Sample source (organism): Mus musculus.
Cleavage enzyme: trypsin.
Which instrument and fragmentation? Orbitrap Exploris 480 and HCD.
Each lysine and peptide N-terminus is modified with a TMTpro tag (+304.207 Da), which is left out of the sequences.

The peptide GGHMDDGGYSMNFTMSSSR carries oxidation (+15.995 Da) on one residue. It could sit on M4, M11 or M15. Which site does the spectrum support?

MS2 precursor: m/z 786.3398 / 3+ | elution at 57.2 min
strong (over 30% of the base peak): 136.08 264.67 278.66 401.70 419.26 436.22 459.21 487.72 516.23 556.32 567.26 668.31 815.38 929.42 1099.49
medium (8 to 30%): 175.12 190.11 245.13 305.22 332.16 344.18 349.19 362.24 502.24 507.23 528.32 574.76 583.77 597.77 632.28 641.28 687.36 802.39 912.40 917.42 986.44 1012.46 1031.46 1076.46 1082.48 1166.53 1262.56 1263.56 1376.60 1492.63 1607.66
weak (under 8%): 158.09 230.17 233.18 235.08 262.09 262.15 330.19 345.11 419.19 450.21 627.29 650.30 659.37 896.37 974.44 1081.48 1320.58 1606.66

The site is M11: GGHMDDGGYSM[Oxidation]NFTMSSSR. The evidence from y(5) at 567.26, y(6) at 668.31 and y(8) at 929.42 fits M11 and not M15. The ions b(5)^2 at 401.70, b(7)^2 at 487.72 and b(8)^2 at 516.23 fit M11 and not M4.

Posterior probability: 0.99
Peak assignments: 136.08 (imm. Y) | 158.09 (y(1)-NH3) | 175.12 (y(1)) | 235.08 (int. SM[Oxidation]) | 245.13 (y(2)-NH3) | 262.09 (int. M[Oxidation]N) | 262.15 (y(2)) | 278.66 (b(3)^2) | 305.22 (whole tag) | 332.16 (y(3)-NH3) | 344.18 (b(4)^2) | 345.11 (int. DDGG) | 349.19 (y(3)) | 362.24 (b(1)) | 401.70 (b(5)^2) | 419.19 (y(4)-NH3) | 419.26 (b(2)) | 436.22 (y(4)) | 450.21 (b(6)-H2O^2) | 459.21 (b(6)^2) | 487.72 (b(7)^2) | 507.23 (b(8)-H2O^2) | 516.23 (b(8)^2) | 528.32 (a(3)) | 556.32 (b(3)) | 567.26 (y(5)) | 597.77 (b(9)^2) | 632.28 (b(10)-H2O^2) | 641.28 (b(10)^2) | 650.30 (y(6)-H2O) | 659.37 (a(4)) | 668.31 (y(6)) | 687.36 (b(4)) | 802.39 (b(5)) | 815.38 (y(7)) | 912.40 (y(8)-NH3) | 917.42 (b(6)) | 929.42 (y(8)) | 974.44 (b(7)) | 1012.46 (y(9)-CH4SO) | 1031.46 (b(8)) | 1076.46 (y(9)) | 1099.49 (y(10)-CH4SO) | 1262.56 (y(11)-CH4SO) | 1263.56 (b(10)-H2O) | 1376.60 (y(13)-CH4SO) | 1606.66 (y(15)-CH4SO)